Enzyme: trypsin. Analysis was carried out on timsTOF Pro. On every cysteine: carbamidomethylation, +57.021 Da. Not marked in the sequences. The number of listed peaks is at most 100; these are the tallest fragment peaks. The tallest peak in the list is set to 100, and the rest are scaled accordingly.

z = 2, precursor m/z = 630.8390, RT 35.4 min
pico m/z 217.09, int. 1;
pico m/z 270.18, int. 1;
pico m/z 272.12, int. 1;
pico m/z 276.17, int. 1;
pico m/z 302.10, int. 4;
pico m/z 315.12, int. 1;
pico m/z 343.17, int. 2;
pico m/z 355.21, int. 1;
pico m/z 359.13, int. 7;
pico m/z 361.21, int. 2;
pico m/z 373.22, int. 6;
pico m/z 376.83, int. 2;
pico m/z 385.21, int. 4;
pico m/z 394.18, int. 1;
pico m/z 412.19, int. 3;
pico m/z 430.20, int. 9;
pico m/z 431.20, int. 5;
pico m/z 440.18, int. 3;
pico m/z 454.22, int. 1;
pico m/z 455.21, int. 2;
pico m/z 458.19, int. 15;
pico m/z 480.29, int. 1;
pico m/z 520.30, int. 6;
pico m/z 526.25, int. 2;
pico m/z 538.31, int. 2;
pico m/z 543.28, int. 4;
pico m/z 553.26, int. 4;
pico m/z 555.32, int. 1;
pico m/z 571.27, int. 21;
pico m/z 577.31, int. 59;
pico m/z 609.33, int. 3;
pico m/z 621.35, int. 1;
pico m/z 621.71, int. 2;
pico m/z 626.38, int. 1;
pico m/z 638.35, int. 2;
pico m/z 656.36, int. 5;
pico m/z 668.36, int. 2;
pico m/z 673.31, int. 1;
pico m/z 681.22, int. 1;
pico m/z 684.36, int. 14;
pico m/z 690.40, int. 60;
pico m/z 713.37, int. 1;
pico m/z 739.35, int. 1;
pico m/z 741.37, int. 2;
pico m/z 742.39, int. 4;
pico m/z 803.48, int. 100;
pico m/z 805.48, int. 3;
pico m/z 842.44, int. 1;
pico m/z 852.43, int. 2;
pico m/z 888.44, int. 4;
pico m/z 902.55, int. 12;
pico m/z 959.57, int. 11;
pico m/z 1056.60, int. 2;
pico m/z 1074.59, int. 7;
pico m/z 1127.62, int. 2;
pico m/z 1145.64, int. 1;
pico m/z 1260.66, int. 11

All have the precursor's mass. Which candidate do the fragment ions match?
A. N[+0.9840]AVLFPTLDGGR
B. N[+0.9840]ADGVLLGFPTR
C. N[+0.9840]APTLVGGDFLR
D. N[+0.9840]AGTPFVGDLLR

B, sequence N[+0.9840]ADGVLLGFPTR.

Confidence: 0.99
Labelled peaks:
| m/z | ion |
|---|---|
| 276.17 | y2 |
| 373.22 | y3 |
| 520.30 | y4 |
| 577.31 | y5 |
| 690.40 | y6 |
| 803.48 | y7 |
| 902.55 | y8 |
| 959.57 | y9 |
| 480.29 | y9(2+) |
| 1074.59 | y10 |
| 1145.64 | y11 |
| 302.10 | b3 |
| 359.13 | b4 |
| 458.19 | b5 |
| 571.27 | b6 |
| 684.36 | b7 |
| 741.37 | b8 |
| 888.44 | b9 |
| 355.21 | y3-18 |
| 1056.60 | y10-18 |
| 1127.62 | y11-18 |
| 440.18 | b5-18 |
| 553.26 | b6-18 |
| 543.28 | a6 |
| 656.36 | a7 |
| 1260.66 | parent |
| 270.18 | int. GVL |
| 272.12 | int. DGV |
| 385.21 | int. DGVL |